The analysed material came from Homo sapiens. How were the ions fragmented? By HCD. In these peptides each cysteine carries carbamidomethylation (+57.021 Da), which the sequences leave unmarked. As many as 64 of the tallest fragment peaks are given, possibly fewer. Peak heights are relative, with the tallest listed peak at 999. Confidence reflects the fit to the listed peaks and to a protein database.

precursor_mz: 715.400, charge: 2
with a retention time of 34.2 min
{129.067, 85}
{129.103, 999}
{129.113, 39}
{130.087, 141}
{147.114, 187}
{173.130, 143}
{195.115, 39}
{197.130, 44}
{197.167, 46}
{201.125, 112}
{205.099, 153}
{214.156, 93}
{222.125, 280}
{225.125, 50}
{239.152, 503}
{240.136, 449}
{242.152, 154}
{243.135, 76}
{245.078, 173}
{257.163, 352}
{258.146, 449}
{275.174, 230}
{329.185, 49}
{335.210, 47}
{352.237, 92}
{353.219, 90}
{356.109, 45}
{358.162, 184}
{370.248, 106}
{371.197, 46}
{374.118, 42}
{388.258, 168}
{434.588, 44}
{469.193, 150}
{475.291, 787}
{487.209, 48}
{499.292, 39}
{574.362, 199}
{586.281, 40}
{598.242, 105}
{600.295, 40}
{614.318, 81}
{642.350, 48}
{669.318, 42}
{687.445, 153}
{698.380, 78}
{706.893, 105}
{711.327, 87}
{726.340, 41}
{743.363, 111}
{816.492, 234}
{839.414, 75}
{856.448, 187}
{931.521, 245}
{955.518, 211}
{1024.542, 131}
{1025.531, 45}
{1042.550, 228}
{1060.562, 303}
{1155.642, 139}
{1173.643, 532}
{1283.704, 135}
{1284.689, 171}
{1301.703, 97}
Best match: KQLEDELVSLQK
Estimated confidence: 90%
Mods: none
Molecular formula: C62H108N16O22
Share of listed intensity explained: 87%
Bonds covered: 11 of 11
Neutral mass: 1428.785 Da
Fragment assignments:
mz,ion
147.114,y(1)
275.174,y(2)
388.258,y(3)
475.291,y(4)
574.362,y(5)
687.445,y(6)
816.492,y(7)
931.521,y(8)
1060.562,y(9)
1173.643,y(10)
1301.703,y(11)
257.163,b(2)
370.248,b(3)
499.292,b(4)
614.318,b(5)
743.363,b(6)
856.448,b(7)
955.518,b(8)
1042.550,b(9)
1155.642,b(10)
1283.704,b(11)
642.350,b(11)++
129.103,y(1)-H2O
130.087,y(1)-NH3
258.146,y(2)-NH3
1284.689,y(11)-NH3
239.152,b(2)-H2O
240.136,b(2)-NH3
352.237,b(3)-H2O
353.219,b(3)-NH3
726.340,b(6)-NH3
839.414,b(7)-NH3
1024.542,b(9)-H2O
1025.531,b(9)-NH3
706.893,precursor-NH3++
173.130,internal-SL-CO
201.125,internal-SL
214.156,internal-QL-CO
225.125,internal-LE-H2O
242.152,internal-QL
243.135,internal-LE
245.078,internal-ED
329.185,internal-SLQ
358.162,internal-LED
371.197,internal-QLE
487.209,internal-LEDE